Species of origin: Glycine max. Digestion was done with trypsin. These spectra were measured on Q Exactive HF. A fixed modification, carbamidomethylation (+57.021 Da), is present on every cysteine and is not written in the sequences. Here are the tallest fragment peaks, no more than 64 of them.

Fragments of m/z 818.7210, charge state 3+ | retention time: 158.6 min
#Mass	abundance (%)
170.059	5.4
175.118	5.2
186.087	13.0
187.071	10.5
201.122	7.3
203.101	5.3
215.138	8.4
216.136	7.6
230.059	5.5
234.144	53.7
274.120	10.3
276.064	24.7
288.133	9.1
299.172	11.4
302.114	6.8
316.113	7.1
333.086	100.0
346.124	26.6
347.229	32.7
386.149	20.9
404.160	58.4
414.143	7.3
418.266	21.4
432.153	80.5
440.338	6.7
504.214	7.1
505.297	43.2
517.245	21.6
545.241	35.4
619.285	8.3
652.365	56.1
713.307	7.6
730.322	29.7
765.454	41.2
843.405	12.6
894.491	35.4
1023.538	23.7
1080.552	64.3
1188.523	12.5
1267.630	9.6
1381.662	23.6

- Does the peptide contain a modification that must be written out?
  No reportable modification.

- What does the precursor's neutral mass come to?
  With 1.00728 as the proton mass, (m/z − 1.00728) × 3 = 2453.141 Da.

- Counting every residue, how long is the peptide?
  It has 22 residues.

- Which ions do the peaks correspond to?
  234.144 y2 | 347.229 y3 | 418.266 y4 | 505.297 y5 | 652.365 y6 | 765.454 y7 | 894.491 y8 | 1023.538 y9 | 1080.552 y10 | 1381.662 y12 | 276.064 b2 | 333.086 b3 | 432.153 b4 | 545.241 b5 | 730.322 b7 | 843.405 b8 | 1188.523 b11 | 216.136 y2-H2O | 201.122 y4-NH3++ | 414.143 b4-H2O | 404.160 a4 | 517.245 a5 | 186.087 int GQ | 187.071 int GE | 215.138 int LT | 274.120 int DW-CO | 299.172 int IGQ | 302.114 int DW | 316.113 int GEE | 346.124 int TED

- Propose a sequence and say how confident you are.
  CDGVIGQLTEDWGEELFSALSK
Confidence: 0.99

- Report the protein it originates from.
  glycerate dehydrogenase (LOC547640, B0M1A3), residues 63 to 84 (shared; other genes: 1).

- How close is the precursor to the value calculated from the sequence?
  The theoretical value, m/z 818.7213, yields a relative error of -0.4 ppm.

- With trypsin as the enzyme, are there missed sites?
  None.